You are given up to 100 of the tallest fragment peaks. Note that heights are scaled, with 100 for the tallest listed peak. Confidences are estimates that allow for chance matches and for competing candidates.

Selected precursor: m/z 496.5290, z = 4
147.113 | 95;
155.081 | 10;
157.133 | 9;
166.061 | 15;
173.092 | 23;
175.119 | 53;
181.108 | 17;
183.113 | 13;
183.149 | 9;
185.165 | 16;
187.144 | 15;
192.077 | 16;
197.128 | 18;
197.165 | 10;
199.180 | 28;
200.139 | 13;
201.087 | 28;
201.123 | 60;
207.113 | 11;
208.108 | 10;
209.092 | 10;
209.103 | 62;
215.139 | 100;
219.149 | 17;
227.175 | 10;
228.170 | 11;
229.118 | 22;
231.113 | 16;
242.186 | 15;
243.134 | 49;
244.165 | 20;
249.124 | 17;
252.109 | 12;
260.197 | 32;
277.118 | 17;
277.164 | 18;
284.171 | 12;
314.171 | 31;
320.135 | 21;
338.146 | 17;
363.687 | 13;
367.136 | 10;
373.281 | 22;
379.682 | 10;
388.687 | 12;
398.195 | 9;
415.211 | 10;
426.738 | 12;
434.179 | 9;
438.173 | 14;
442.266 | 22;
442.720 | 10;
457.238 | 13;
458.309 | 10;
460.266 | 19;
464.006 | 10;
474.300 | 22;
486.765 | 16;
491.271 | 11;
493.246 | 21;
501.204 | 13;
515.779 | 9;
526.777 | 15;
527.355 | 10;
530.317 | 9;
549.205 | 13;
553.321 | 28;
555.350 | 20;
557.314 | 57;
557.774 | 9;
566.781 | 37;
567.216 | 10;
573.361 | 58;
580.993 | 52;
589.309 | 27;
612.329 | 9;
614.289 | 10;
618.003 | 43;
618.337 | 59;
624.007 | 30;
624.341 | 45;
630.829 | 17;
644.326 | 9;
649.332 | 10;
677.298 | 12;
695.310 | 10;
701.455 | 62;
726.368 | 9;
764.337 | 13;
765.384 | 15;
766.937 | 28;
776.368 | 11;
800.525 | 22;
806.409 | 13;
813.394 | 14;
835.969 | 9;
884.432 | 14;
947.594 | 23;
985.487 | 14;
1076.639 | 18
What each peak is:
mz,ion
147.113,y1 +K
260.197,y2 +L
373.281,y3 +L
187.144,y3++
573.361,y5 +AE
701.455,y6 +K
800.525,y7 +V
947.594,y8 +F
474.300,y8++
1076.639,y9 +E
766.937,y13++
557.314,y14+++ +H
580.993,y15+++ +A
624.007,y16+++ +E
243.134,b2 +IE
314.171,b3 +A
242.186,y2-H2O
555.350,y5-H2O
215.139,a2
320.135,int(EAH-H2O)
338.146,int(EAH)
367.136,int(HND)
438.173,int(AHND)
442.266,int(KAEL)
457.238,int(NDKV)
624.341,y16+++ M+1
Best hit: IEAHNDKVEFVKAELLK, 99%
PTMs: none; Elemental formula: C90H147N23O27; Calculated mass: 1982.0837 Da; Explained intensity: 42%; Cleavages seen: 12 of 16; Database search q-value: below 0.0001; Organism: Aliivibrio salmonicida; Observed mass: 1982.087 Da; Order taken from the database: N5-V8, A13-E14
Likely also present: DLKFTASHEWVR [z=3] - y1 175.119, b2 229.118, y3 460.266, y4 589.309, y5 726.368, y6 813.394, y7 884.432, y8 985.487

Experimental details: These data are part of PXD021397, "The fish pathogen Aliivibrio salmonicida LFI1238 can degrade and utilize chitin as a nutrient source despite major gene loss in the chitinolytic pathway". In terms of species, the sample is from Aliivibrio salmonicida LFI1238. Sample conditions: strain: LFI1238; medium: minimal medium with 1% beta-chitin as sole carbon source; time: mid-exponential phase. Enzymatic digestion was performed using trypsin. Spectra were recorded on Q Exactive using HCD fragmentation.